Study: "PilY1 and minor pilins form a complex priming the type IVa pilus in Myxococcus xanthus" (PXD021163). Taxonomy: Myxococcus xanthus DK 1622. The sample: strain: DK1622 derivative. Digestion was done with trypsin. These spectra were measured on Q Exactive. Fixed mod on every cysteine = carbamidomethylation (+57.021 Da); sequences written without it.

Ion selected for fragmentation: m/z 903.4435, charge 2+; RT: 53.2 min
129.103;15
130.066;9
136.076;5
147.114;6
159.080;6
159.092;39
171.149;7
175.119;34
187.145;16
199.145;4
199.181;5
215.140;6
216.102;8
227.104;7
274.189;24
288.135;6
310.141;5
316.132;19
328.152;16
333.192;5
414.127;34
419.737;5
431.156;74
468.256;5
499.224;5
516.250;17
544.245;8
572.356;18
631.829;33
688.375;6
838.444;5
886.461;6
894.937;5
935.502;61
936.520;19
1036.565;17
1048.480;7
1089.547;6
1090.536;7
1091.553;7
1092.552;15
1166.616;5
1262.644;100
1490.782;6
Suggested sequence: WEDLPETPHEGAGVLR
Probability: 99%
Competing matches: n/a
PTMs: none | Formula: C80H120N22O26 | Precursor mass error: -1.1 ppm | Share of listed intensity explained: 68% | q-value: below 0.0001 | Neutral mass: 1804.872 Da | Residues whose order the peaks leave open: W1-E2, P5-E6, H9-E10, G11-L15
Ions assigned: 159.092 -> imm(W), 175.119 -> y(1), 227.104 -> internal PE, 288.135 -> a(2), 310.141 -> internal PET-H2O, 316.132 -> b(2), 328.152 -> internal PET, 419.737 -> y(8) 2+, 431.156 -> b(3), 468.256 -> y(9) 2+, 516.250 -> a(4), 544.245 -> b(4), 572.356 -> y(6), 631.829 -> y(12) 2+, 688.375 -> y(13) 2+, 838.444 -> y(8), 894.937 -> prec-NH3 2+, 935.502 -> y(9), 1036.565 -> y(10), 1262.644 -> y(12), 1490.782 -> y(14)